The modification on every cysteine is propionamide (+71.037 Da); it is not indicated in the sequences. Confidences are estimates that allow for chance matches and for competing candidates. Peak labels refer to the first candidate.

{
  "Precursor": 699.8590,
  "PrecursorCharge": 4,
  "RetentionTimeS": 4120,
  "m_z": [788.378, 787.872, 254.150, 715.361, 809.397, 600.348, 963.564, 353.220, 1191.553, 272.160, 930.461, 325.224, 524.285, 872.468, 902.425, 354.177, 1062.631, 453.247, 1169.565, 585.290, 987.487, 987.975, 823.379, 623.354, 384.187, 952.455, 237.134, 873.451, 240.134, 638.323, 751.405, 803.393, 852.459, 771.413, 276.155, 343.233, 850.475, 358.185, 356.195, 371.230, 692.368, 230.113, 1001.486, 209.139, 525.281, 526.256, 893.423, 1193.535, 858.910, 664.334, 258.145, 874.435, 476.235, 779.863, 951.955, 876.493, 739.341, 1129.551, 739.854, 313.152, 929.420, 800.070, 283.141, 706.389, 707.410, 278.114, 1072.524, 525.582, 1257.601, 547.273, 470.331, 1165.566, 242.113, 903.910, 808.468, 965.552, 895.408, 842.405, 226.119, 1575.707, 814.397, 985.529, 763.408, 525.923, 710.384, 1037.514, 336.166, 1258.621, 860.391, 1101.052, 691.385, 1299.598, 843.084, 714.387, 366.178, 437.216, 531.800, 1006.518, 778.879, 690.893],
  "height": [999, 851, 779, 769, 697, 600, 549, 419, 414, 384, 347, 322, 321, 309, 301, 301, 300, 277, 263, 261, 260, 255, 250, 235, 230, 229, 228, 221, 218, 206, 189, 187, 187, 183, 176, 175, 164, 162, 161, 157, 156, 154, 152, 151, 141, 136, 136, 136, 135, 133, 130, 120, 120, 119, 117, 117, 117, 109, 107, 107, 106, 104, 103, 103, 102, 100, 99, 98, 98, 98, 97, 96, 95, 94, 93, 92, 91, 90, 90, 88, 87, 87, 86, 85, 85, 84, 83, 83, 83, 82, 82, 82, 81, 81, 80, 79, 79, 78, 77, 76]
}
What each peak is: -
Best candidate: no reliable match
Neutral mass: 2795.407 Da

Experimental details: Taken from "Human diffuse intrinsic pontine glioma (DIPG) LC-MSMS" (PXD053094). The sample was taken from Homo sapiens. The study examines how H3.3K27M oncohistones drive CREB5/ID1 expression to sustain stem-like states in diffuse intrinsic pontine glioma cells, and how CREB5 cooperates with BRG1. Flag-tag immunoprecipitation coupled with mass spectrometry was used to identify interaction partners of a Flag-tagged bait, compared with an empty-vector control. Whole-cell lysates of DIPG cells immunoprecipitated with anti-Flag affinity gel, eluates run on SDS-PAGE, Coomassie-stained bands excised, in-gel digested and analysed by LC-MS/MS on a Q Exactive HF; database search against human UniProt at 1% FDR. Experimental condition: material: anti-Flag immunoprecipitate from whole-cell lysate; extract: Flag affinity pull-down, SDS-PAGE gel bands. Protease for the digest: trypsin. Peptides were fragmented with HCD and the spectra were recorded on Q Exactive HF.